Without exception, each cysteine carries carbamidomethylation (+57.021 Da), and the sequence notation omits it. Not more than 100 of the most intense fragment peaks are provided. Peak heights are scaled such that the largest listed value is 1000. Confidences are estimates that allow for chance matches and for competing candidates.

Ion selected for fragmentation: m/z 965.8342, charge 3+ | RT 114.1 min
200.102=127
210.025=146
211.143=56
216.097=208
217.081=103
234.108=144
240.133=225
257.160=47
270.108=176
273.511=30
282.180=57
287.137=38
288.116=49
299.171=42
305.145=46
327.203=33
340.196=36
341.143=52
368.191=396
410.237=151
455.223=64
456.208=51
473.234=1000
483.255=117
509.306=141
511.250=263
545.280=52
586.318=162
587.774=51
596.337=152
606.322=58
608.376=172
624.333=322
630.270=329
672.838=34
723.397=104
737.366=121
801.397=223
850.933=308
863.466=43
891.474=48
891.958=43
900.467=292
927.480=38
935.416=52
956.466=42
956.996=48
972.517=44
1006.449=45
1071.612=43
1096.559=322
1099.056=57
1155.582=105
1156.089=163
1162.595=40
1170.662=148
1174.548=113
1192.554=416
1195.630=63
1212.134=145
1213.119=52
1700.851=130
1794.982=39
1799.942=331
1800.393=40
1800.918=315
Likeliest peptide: KAEADDPHAASVPLAQVVPGDAGLLPAAQS, probability 0.90
Precursor mass error: +1.2 ppm; Bonds covered: 13 of 29; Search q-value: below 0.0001; From protein: Glucans biosynthesis glucosyltransferase H (opgH, Q9HUA6)
What each peak is: {"y2": 234.108, "y3": 305.145, "y5": 473.234, "y6": 586.318, "y12": 1096.559, "y13": 1195.630, "b6": 630.270, "b9": 935.416, "b10": 1006.449, "b12": 1192.554, "b15 2+": 737.366, "b16 2+": 801.397, "b17": 1700.851, "b17 2+": 850.933, "b18": 1799.942, "b18 2+": 900.467, "b23 2+": 1099.056, "b24 2+": 1155.582, "b25 2+": 1212.134, "y2-H2O": 216.097, "y2-NH3": 217.081, "y3-H2O": 287.137, "y3-NH3": 288.116, "y5-H2O": 455.223, "y5-NH3": 456.208, "b12-H2O": 1174.548, "b12-H2O 2+": 587.774, "b18-NH3 2+": 891.958, "internal AQ": 200.102, "internal PL": 211.143, "internal PAA": 240.133, "internal PGD": 270.108, "internal PLA": 282.180, "internal AQV": 299.171, "internal QVV": 327.203, "internal PGDA": 341.143, "internal PAAQ": 368.191, "internal PLAQ": 410.237, "internal PLAQV": 509.306, "internal PGDAGL": 511.250, "internal PLAQVV": 608.376, "b24 2+ iso1": 1156.089}

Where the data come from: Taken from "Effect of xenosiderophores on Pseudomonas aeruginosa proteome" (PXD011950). Species sampled: Pseudomonas aeruginosa PAO1. Recorded for this sample: strain: PAO1; material: cell lysate; medium: iron-starvation medium. Digestion was done with trypsin. Tandem mass spectra were obtained on Q Exactive.